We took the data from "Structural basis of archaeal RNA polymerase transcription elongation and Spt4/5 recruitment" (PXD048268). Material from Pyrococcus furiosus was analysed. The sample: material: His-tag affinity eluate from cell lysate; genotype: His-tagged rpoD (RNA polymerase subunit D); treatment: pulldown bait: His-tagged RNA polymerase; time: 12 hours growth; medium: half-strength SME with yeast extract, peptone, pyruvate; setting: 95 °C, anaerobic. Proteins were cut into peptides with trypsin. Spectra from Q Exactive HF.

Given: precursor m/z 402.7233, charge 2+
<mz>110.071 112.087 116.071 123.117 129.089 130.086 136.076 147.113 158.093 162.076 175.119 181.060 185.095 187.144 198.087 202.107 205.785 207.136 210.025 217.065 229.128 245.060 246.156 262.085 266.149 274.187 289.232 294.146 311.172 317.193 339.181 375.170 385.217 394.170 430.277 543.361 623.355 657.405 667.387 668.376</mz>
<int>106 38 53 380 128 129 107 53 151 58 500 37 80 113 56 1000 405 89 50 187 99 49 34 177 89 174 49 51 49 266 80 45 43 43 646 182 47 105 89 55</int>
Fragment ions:
y1 +R	175.119
y2 +A	246.156
y3 +A	317.193
y4 +L	430.277
y5 +I	543.361
y6 +N	657.405
b2 +M(+15.99)N	262.085
b3 +I	375.170
y1-NH3	158.093
y2-NH3	229.128
b2-CH4SO	198.087
b2-NH3	245.060
b3-CH4SO	311.172
imm. R-NH3	112.087
Proposed sequence: M(+15.99)NILAAR (confidence 99%)
Monoisotopic mass: 803.4324 Da | Precursor mass error: -0.4 ppm | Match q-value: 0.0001 | From protein: Thermosome subunit (PFDSM3638_09940, A0A5C0XS07) | Species: Pyrococcus furiosus | Neutral mass: 803.432 Da | Order not shown by the fragments: none